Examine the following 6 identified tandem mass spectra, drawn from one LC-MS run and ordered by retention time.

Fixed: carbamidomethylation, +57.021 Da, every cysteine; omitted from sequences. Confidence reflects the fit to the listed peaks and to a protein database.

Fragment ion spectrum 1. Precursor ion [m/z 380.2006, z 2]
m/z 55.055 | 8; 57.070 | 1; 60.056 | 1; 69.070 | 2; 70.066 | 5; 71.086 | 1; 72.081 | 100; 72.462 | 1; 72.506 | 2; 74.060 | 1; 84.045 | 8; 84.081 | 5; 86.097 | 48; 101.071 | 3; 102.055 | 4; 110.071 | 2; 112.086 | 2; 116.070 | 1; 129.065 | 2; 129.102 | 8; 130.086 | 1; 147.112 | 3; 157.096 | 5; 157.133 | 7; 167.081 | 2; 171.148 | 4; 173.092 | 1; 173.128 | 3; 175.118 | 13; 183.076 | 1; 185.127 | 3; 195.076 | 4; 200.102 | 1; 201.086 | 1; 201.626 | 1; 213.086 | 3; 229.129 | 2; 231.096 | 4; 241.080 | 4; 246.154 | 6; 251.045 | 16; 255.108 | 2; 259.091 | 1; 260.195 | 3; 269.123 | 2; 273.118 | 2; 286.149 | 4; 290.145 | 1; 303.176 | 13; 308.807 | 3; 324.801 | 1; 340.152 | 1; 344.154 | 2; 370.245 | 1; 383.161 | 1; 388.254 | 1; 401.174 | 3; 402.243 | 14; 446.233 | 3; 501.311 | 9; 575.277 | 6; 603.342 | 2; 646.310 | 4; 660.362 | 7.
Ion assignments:
175.12,y1+ +R
246.15,y2+ +A
446.23,y4+ +AE
575.28,y5+ +E
646.31,y6+ +A
185.13,b2+ +IA
229.13,y2-NH3+
157.13,a2+
84.05,E-H2O immonium
86.10,L/I immonium
102.06,E immonium
112.09,R-NH3 immonium
First choice: IAEAEAR
Match probability: 99%
Precursor mass error: -7.4 ppm
Matched intensity: 28%
From protein: RND efflux system, membrane fusion protein (NITMOv2_0024, A0A0K2G6A9)

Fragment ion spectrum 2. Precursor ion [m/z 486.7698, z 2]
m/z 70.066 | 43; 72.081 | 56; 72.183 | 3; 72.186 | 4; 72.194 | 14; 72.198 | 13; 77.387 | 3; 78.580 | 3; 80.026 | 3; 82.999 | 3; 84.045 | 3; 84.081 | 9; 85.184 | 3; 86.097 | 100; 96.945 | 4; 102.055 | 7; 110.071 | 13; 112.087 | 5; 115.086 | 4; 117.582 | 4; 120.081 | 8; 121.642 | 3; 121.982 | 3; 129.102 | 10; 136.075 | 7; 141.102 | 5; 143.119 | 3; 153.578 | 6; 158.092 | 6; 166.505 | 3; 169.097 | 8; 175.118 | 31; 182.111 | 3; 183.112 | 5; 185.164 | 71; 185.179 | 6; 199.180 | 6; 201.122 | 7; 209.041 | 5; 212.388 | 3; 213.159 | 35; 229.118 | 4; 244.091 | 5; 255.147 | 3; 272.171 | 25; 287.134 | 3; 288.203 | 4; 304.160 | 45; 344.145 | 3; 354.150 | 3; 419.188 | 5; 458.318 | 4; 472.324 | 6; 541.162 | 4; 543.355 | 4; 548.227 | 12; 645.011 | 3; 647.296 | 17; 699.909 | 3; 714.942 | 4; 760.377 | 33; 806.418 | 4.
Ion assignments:
175.12,y1+ +R
304.16,y2+ +E
419.19,y3+ +D
548.23,y4+ +E
647.30,y5+ +V
760.38,y6+ +L
213.16,b2+ +VL
158.09,y1-NH3+
287.13,y2-NH3+
185.16,a2+
201.12,internal-VE-CO
229.12,internal-VE
344.15,internal-VED
72.08,V immonium
84.05,E-H2O immonium
86.10,L/I immonium
102.06,E immonium
112.09,R-NH3 immonium
First choice: VLLVEDER
Match probability: 99%
Precursor mass error: -3.8 ppm
Matched intensity: 61%
From protein: Sigma-54 dependent transcriptional regulator (atoC, A0A0K2GEN3)

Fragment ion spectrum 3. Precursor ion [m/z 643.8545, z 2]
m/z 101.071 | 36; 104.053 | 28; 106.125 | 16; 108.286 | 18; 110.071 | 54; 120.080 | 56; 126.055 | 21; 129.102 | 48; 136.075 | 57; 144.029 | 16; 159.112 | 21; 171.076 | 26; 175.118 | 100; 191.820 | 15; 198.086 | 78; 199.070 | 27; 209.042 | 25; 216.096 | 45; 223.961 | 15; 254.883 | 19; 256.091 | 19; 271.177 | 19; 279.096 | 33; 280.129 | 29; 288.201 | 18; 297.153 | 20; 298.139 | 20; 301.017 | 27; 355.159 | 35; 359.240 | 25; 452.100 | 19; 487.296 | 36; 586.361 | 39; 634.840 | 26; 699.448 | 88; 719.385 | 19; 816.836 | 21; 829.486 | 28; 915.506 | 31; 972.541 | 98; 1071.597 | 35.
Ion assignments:
175.12,y1+ +R
288.20,y2+ +I
359.24,y3+ +A
487.30,y4+ +Q
586.36,y5+ +V
699.45,y6+ +L
972.54,y9+ +GSE
1071.60,y10+ +V
216.10,b2+ +QS
271.18,y2-NH3+
198.09,b2-H2O+
199.07,b2-NH3+
297.15,b3-H2O+
298.14,b3-NH3+
355.16,b4-NH3+
101.07,a1+
634.84,parent-H2O++
First choice: QSVGSELVQAIR
Match probability: 99%
Precursor mass error: -3.5 ppm
Matched intensity: 53%
From protein: Response regulator, LuxR family (NITMOv2_2538, A0A0K2GDC7)

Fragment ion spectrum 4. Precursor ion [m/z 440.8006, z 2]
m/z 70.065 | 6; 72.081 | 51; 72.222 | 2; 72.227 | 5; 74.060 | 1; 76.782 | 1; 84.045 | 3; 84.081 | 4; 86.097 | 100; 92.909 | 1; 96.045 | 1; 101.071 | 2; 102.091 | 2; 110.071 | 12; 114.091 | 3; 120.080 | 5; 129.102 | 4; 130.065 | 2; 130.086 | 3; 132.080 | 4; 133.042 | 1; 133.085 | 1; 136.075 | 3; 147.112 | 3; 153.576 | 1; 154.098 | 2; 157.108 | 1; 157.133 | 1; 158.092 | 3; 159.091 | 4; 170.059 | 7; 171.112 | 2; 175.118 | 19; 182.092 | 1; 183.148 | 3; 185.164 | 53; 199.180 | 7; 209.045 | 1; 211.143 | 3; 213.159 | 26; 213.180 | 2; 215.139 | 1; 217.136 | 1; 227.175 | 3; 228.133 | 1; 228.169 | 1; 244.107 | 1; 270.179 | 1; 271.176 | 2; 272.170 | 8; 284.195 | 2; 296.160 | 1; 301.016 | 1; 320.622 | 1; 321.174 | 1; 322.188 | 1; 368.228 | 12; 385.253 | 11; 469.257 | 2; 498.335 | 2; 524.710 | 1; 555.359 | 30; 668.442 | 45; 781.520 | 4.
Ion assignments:
175.12,y1+ +R
385.25,y3+ +PL
498.34,y4+ +L
555.36,y5+ +G
668.44,y6+ +L
781.52,y7+ +L
213.16,b2+ +VL
157.11,y1-H2O+
158.09,y1-NH3+
271.18,y2-NH3+
368.23,y3-NH3+
185.16,a2+
171.11,internal-LG
183.15,internal-LP-CO
199.18,internal-LL-CO
211.14,internal-LP
227.18,internal-LL
284.20,internal-LLG
70.07,P immonium
72.08,V immonium
86.10,L/I immonium
First choice: VLLGLPLR
Match probability: 99%
Precursor mass error: -4.5 ppm
Matched intensity: 78%
From protein: Putative pre-16S rRNA nuclease (yqgF, A0A0K2GDI2)

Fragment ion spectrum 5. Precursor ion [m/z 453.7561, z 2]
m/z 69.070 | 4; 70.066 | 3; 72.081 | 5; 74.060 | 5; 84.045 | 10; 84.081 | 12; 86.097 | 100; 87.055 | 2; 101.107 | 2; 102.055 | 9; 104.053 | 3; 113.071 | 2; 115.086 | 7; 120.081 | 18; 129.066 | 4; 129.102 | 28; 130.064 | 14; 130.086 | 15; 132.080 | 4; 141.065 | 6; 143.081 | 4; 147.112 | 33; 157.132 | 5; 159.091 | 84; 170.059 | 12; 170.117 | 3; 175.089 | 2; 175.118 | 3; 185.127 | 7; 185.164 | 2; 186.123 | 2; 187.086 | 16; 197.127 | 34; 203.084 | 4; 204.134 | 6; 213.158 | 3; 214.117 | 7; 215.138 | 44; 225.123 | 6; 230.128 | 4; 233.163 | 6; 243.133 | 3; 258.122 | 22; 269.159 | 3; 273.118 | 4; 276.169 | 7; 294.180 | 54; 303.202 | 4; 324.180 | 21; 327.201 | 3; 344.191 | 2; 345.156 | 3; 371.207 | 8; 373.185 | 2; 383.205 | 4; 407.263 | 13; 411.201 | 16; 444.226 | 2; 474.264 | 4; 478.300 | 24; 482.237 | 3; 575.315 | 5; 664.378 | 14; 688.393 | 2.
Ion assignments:
147.11,y1+ +K
294.18,y2+ +F
407.26,y3+ +I
478.30,y4+ +A
664.38,y5+ +W
243.13,b2+ +EL
129.10,y1-H2O+
130.09,y1-NH3+
276.17,y2-H2O+
324.18,y5-NH3++
225.12,b2-H2O+
411.20,b3-H2O+
482.24,b4-H2O+
102.06,a1+
215.14,a2+
157.13,internal-AI-CO
185.13,internal-AI
230.13,internal-WA-CO
258.12,internal-WA
371.21,internal-LWA
84.05,E-H2O immonium
84.08,K-NH3 immonium
86.10,L/I immonium
101.11,K immonium
120.08,F immonium
159.09,W immonium
First choice: ELWAIFK
Match probability: 99%
Precursor mass error: -3.8 ppm
Matched intensity: 74%
From protein: Lipoprotein (NITMOv2_4118, A0A0K2GHS3)
Probable co-eluting peptide: AAAMVLIITGNVGK/3 at m/z 453.27, with b2+ 143.08, y2+ 204.13, b3+ 214.12, y3+ 303.20, b4+ 345.16, b5+ 444.23, y5+ 474.26, y6+ 575.32, y7+ 688.39

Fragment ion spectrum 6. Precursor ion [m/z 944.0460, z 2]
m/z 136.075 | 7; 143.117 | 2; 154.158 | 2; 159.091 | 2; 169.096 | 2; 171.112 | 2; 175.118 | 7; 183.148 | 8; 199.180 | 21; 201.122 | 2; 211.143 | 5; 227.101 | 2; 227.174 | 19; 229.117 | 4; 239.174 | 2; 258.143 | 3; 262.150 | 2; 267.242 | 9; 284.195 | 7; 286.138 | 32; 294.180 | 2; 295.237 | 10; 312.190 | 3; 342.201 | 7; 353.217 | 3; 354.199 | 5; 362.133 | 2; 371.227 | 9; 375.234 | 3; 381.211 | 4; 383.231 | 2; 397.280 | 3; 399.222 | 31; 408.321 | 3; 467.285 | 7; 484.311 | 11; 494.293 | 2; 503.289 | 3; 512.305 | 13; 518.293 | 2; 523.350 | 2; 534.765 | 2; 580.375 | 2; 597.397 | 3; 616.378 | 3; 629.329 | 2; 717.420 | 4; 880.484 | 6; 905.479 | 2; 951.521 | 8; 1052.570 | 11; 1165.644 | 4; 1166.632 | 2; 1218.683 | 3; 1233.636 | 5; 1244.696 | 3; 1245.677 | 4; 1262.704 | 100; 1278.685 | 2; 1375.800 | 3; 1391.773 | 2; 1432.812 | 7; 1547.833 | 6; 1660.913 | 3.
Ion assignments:
175.12,y1+ +R
375.23,y3+ +SL
503.29,y4+ +Q
616.38,y5+ +L
717.42,y6+ +T
880.48,y7+ +Y
951.52,y8+ +A
1052.57,y9+ +T
1165.64,y10+ +L
1262.70,y11+ +P
1375.80,y12+ +L
1432.81,y13+ +G
1547.83,y14+ +D
1660.91,y15+ +L
227.17,b2+ +IL
512.31,b5+ +LDG
1244.70,y11-H2O+
1245.68,y11-NH3+
494.29,b5-H2O+
199.18,a2+
484.31,a5+
143.12,internal-GL-CO
171.11,internal-GL
183.15,internal-LP-CO
201.12,internal-SL
211.14,internal-LP
229.12,internal-LD
286.14,internal-LDG
294.18,internal-PLT-H2O
312.19,internal-PLT
342.20,internal-LLD
399.22,internal-LLDG
136.08,Y immonium
First choice: ILLDGLPLTAYTLQSLR
Match probability: 99%
Precursor mass error: -5.4 ppm
Matched intensity: 77%
From protein: Lipid A export ATP-binding/permease protein MsbA (msbA, A0A0K2GGG4)

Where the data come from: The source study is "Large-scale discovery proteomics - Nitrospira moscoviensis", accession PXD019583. The sample was obtained from Nitrospira moscoviensis. The sample: run type: fraction series; strain: M-1; genome: NZ_CP011801.1; material: cells; medium: NOB mineral salts medium with nitrite; setting: membrane bioreactor, steady state; extract: soluble protein fraction, high pH reversed-phase fractionated; fraction: high pH fraction 8. The protease here was trypsin. MS/MS acquired on Q Exactive.